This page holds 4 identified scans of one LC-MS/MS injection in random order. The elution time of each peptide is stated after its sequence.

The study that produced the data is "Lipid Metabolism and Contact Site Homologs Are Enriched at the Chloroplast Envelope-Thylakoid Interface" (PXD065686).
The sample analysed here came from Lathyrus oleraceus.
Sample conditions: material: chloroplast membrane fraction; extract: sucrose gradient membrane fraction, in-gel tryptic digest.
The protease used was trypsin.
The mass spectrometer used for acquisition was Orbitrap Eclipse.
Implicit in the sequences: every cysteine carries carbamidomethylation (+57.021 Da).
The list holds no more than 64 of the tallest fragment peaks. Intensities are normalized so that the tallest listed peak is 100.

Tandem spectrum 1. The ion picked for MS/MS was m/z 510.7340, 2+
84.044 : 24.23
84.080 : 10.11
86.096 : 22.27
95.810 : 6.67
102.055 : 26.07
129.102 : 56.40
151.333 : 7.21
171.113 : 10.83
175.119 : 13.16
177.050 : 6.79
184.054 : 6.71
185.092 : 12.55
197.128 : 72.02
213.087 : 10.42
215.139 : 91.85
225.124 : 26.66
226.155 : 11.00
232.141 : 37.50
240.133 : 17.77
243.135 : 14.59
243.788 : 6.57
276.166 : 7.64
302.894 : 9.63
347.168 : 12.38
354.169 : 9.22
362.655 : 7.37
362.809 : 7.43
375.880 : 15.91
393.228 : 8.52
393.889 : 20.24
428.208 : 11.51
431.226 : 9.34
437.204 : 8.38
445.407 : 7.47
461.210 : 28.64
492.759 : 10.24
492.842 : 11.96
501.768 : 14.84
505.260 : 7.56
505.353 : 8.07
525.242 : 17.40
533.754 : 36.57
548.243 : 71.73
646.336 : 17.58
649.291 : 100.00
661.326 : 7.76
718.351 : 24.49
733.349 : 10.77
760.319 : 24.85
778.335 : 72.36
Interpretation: ELETSNDGR [0.99]
Explained peaks:
649.291 → y6
215.139 → a2
778.335 → y7
548.243 → y5
232.141 → y2
461.210 → y4
225.124 → b2-H2O
102.055 → a1
760.319 → y7-H2O
84.044 → imm(E-H2O)
86.096 → imm(L/I)
243.135 → b2
175.119 → y1
347.168 → y3
354.169 → b3-H2O
437.204 → y8-H2O++
Elution time: 12.0 minutes

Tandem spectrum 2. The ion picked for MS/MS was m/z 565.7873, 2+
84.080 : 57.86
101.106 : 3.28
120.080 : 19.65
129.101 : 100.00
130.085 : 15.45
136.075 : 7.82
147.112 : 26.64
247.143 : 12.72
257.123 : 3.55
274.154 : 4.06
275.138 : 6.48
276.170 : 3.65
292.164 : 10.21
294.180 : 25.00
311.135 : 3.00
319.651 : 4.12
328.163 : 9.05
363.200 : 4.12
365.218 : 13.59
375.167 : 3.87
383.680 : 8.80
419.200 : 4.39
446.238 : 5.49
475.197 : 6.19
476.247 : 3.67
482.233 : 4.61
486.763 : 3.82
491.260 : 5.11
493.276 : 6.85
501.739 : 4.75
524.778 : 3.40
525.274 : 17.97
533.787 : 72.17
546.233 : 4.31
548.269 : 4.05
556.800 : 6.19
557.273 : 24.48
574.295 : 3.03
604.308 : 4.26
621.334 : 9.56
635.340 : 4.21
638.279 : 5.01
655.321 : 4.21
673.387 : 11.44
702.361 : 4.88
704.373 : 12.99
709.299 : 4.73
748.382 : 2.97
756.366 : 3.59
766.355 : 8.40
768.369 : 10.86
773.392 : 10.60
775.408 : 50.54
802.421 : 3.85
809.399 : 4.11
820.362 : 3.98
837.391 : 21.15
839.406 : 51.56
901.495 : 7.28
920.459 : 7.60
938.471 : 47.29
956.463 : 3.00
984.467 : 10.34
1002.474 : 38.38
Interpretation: KYAM[Oxidation]QQAFK [0.99]
Explained peaks:
129.101 → y1-H2O
533.787 → precursor-CH4SO++
84.080 → imm(K-NH3)
839.406 → y7
775.408 → y7-CH4SO
938.471 → y8-CH4SO
1002.474 → y8
147.112 → y1
294.180 → y2
557.273 → precursor-NH3++
837.391 → b7
120.080 → imm(F)
130.085 → y1-NH3
365.218 → y3
704.373 → y6-CH4SO
247.143 → y4++
768.369 → y6
773.392 → b7-CH4SO
984.467 → b8
292.164 → b2
621.334 → y5
328.163 → int QQA
383.680 → b6++
766.355 → b6
136.075 → imm(Y)
920.459 → b8-CH4SO
493.276 → y4
275.138 → b2-NH3
475.197 → int AM[Oxidation]QQ
446.238 → b4-CH4SO
501.739 → y8++
419.200 → b7++
604.308 → y5-NH3
319.651 → b5++
363.200 → b3
809.399 → a7
274.154 → b2-H2O
820.362 → b7-NH3
375.167 → b6-NH3++
476.247 → y4-NH3
276.170 → y2-H2O
257.123 → int QQ
101.106 → a1
574.295 → b5-CH4SO
311.135 → b5-NH3++
956.463 → a8
Elution time: 14.1 minutes

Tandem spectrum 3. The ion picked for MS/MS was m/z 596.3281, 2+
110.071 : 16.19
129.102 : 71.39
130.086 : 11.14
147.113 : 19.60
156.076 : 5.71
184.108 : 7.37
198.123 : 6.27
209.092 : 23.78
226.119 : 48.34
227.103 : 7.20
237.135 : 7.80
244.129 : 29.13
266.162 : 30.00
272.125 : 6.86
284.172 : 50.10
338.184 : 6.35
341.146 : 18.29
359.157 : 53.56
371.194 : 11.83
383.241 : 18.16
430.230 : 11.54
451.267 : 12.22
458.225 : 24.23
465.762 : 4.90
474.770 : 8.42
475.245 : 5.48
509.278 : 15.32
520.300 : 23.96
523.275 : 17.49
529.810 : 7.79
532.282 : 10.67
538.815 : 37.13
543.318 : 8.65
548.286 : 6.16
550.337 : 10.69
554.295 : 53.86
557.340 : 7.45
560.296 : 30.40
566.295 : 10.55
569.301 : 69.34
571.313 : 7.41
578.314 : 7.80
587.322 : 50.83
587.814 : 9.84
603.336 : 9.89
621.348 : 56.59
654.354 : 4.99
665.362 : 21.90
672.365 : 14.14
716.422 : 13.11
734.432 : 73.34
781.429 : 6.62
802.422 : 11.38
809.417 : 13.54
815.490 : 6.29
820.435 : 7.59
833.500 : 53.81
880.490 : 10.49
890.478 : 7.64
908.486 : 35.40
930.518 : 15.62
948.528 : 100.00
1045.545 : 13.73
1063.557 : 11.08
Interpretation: DKDVLTHVHK [0.99]
Explained peaks:
948.528 → y8
734.432 → y6
129.102 → y1-H2O
621.348 → y5
833.500 → y7
359.157 → b3
587.322 → precursor-H2O++
284.172 → y2
226.119 → b2-H2O
538.815 → y9++
908.486 → b8
266.162 → y2-H2O
244.129 → b2
458.225 → b4
520.300 → y4
147.113 → y1
341.146 → b3-H2O
383.241 → y3
523.275 → b9++
110.071 → imm(H)
930.518 → y8-H2O
1045.545 → b9
809.417 → b7
716.422 → y6-H2O
451.267 → int VLTH
430.230 → a4
130.086 → y1-NH3
880.490 → a8
603.336 → y5-H2O
587.814 → precursor-NH3++
543.318 → a5
474.770 → y8++
237.135 → int HV
529.810 → y9-H2O++
890.478 → b8-H2O
571.313 → b5
227.103 → b2-NH3
338.184 → int THV
815.490 → y7-H2O
475.245 → int THVH
654.354 → b6-H2O
465.762 → y8-H2O++
Elution time: 13.8 minutes

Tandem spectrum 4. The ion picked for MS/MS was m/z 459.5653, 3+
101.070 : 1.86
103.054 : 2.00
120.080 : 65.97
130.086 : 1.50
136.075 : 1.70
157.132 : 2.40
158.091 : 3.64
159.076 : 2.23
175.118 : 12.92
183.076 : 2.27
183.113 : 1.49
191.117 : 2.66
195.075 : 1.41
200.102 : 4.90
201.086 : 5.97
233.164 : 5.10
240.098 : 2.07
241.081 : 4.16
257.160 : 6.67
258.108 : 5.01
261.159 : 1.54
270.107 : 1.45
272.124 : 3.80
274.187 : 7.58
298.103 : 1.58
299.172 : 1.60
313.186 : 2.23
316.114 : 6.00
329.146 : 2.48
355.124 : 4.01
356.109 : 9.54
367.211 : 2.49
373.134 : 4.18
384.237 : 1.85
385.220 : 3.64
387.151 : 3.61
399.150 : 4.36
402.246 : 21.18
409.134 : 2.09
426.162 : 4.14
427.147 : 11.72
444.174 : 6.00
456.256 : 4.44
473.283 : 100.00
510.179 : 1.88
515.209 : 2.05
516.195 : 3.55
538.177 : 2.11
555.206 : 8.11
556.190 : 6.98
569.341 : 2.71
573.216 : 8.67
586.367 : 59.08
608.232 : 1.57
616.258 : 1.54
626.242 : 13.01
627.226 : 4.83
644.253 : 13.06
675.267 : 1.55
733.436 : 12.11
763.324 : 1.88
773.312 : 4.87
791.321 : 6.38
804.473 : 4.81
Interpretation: QEDAEAFLAQVR [0.99]
Explained peaks:
473.283 → y4
120.080 → imm(F)
586.367 → y5
402.246 → y3
644.253 → b6
626.242 → b6-H2O
175.118 → y1
733.436 → y6
427.147 → b4-NH3
356.109 → b3-NH3
573.216 → b5
555.206 → b5-H2O
274.187 → y2
556.190 → b5-NH3
257.160 → y2-NH3
791.321 → b7
316.114 → int EDA
444.174 → b4
201.086 → int AE
233.164 → int FL-CO
258.108 → b2
200.102 → int AQ
773.312 → b7-H2O
627.226 → b6-NH3
804.473 → y7
456.256 → y4-NH3
373.134 → b3
241.081 → b2-NH3
426.162 → b4-H2O
355.124 → b3-H2O
272.124 → int AEA
385.220 → y3-NH3
158.091 → y1-NH3
387.151 → int DAEA
569.341 → y5-NH3
183.076 → int AE-H2O
313.186 → int LAQ
240.098 → b2-H2O
763.324 → a7
101.070 → a1
384.237 → y3-H2O
299.172 → int AQV
298.103 → int EDA-H2O
616.258 → a6
261.159 → int FL
Elution time: 72.4 minutes